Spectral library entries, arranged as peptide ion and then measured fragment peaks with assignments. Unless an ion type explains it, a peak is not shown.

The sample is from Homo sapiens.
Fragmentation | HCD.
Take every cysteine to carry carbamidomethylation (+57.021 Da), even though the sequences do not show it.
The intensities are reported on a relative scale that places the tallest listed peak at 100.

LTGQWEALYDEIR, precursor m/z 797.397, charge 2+
136.08;29 "Imm-Y"
159.08;6 "int(TG)"
159.09;38 "Imm-W"
175.12;12 "y1"
186.09;7 "int(GQ)"
187.14;17 "a2"
201.09;7 "int(EA)"
215.14;57 "b2"
287.14;11 "int(TGQ)"
288.20;14 "y2"
400.22;10 "b4"
417.25;9 "y3"
532.27;11 "y4"
695.34;56 "y5"
808.42;59 "y6"
879.46;98 "y7"
1008.49;100 "y8"
1194.58;96 "y9"
1379.66;42 "y11"
Estimated confidence: secure, 99%

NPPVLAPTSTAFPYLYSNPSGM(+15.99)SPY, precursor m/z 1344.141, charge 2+
157.10;6 "int(PS-CO)"
185.09;10 "int(PS)"
212.10;5 "b2"
279.13;69 "y2"
292.10;5 "int(SGM(+15.99))"
292.13;4 "b3-NH3"
294.18;7 "int(PPV)"
309.15;5 "b3"
366.17;34 "y3"
389.15;16 "int(PSGM(+15.99))"
391.19;5 "b4-NH3"
407.27;10 "int(PPVL)"
408.22;10 "b4"
476.18;18 "int(PSGM(+15.99)S)"
478.30;19 "int(PPVLA)"
504.28;7 "b5-NH3"
521.31;12 "b5"
570.22;4 "y5"
575.32;19 "b6-NH3"
592.35;31 "b6"
605.30;6 "int(PTSTAF)"
690.31;11 "y7-CH4SO"
736.30;10 "y7-H2O"
738.35;5 "int(PYLYSN)"
754.31;100 "y7"
868.35;14 "y8"
955.38;11 "y9"
978.52;7 "b10"
1031.56;5 "b11-H2O"
1032.55;5 "b11-NH3"
1049.56;14 "b11"
1118.44;9 "y10"
1179.61;13 "b12-NH3"
1196.64;41 "b12"
1213.51;7 "y11-H2O"
1231.53;5 "y11"
1427.65;4 "y13-CH4SO"
1456.75;5 "b14"
1491.65;22 "y13"
1492.65;22 "y13 M+1"
1569.84;7 "b15"
1638.70;5 "y14"
1732.92;7 "b16"
1933.98;7 "b18"
Estimated confidence: secure, 99%

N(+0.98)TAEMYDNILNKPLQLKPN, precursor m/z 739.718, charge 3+
136.08;42 "Imm-Y"
173.09;9 "int(TA)"
189.09;18 "a2"
199.07;54 "b2-H2O"
201.09;34 "int(AE)"
217.08;31 "b2"
230.08;11 "int(DN)"
230.12;100 "y2"
270.11;45 "b3-H2O"
339.20;9 "int(PLQ)"
358.21;17 "y3"
417.17;26 "b4"
452.29;14 "int(PLQL)"
469.30;10 "y8 2+"
580.39;15 "int(PLQLK)"
582.87;12 "y10 2+"
696.43;16 "y12 2+"
753.95;37 "y13 2+"
809.49;47 "y7"
835.48;56 "y14 2+"
892.49;14 "y15-NH3 2+"
900.99;71 "y15 2+"
956.99;16 "y16-NH3 2+"
965.52;30 "y16 2+"
966.02;40 "y16 2+ M+1"
1001.04;31 "y17 2+"
Estimated confidence: secure, 99%

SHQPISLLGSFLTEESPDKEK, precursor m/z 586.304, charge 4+
110.07;9 "Imm-H"
120.08;72 "Imm-F"
129.10;17 "y1-H2O"
147.11;8 "y1"
173.13;34 "int(IS-CO)"
201.12;16 "int(IS)"
207.11;16 "int(SF-CO)"
225.10;80 "b2"
231.10;9 "int(TE)"
235.11;11 "int(SF)"
258.15;18 "y2-H2O"
266.13;13 "int(HQ)"
274.12;54 "int(GSF-H2O)"
276.16;11 "y2"
292.13;19 "int(GSF)"
325.67;13 "b6 2+"
335.15;17 "b3-H2O"
336.13;9 "b3-NH3"
341.18;22 "int(PDK)"
353.16;100 "b3"
404.25;32 "y3"
450.21;15 "b4"
470.23;14 "int(PDKE)"
531.75;17 "y9 2+"
563.30;16 "b5"
588.30;17 "y10 2+"
616.33;50 "y5"
632.32;43 "b6-H2O"
650.33;22 "b6"
661.83;11 "y11 2+"
703.37;55 "y6"
705.35;14 "y12 2+"
724.85;17 "y13-H2O 2+"
733.86;54 "y13 2+"
745.40;33 "b7-H2O"
763.41;59 "b7"
790.40;21 "y14 2+"
814.40;16 "y7-H2O"
832.41;33 "y7"
943.44;14 "y8-H2O"
961.45;37 "y8"
1044.49;11 "y9-H2O"
1062.50;86 "y9"
1175.58;22 "y10"
Estimated confidence: secure, 99%

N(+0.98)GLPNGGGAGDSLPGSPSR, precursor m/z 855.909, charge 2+
175.12;6 "y1"
212.10;3 "int(PN)"
258.14;2 "a3"
359.21;13 "y3"
497.24;3 "b5"
503.26;2 "y5"
600.31;61 "y6"
704.34;3 "y16-H2O 2+"
704.84;12 "y16-NH3 2+"
713.34;100 "y16 2+"
739.35;2 "b9"
800.43;8 "y8"
846.91;7 "precursor-H2O 2+"
847.40;16 "precursor-NH3 2+"
915.46;3 "y9"
972.49;11 "y10"
1043.52;3 "y11"
1093.51;9 "b13-H2O"
1100.55;6 "y12"
1111.50;10 "b13"
1157.57;6 "y13"
1328.65;2 "y15"
1425.69;5 "y16"
1426.69;7 "y16 M+1"
Estimated confidence: secure, 99%